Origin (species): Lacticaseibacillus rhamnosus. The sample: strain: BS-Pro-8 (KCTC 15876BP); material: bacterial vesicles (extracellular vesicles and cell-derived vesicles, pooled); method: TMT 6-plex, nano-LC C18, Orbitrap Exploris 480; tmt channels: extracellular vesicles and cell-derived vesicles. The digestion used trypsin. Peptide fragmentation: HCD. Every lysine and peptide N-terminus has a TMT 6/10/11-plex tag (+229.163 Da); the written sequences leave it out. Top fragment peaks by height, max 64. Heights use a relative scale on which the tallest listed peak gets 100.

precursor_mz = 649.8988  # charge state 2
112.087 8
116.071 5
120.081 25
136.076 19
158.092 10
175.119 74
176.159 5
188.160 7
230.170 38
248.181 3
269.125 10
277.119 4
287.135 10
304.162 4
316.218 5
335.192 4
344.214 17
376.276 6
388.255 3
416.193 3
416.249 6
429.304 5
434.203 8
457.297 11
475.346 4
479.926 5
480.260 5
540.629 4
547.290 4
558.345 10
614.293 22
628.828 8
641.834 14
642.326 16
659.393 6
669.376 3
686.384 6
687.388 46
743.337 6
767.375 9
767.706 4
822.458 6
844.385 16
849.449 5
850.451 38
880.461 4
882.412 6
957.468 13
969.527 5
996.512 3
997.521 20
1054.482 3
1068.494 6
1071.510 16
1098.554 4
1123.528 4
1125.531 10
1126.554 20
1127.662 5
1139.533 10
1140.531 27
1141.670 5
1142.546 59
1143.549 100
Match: AAFYAGLK
Confidence: 60%
Precursor neutral mass: 1297.783 Da
Fragment matches: 120.081 [Imm-F], 136.076 [Imm-Y], 230.170 [tag ion], 376.276 [y1]
Likely interfering peptide: NLTEYFER/2 at m/z 650.84, with 175.119 [y1], 304.162 [y2], 457.297 [b2], 558.345 [b3], 614.293 [y4], 687.388 [b4], 743.337 [y5], 844.385 [y6], 850.451 [b5], 957.468 [y7], 997.521 [b6], 1126.554 [b7]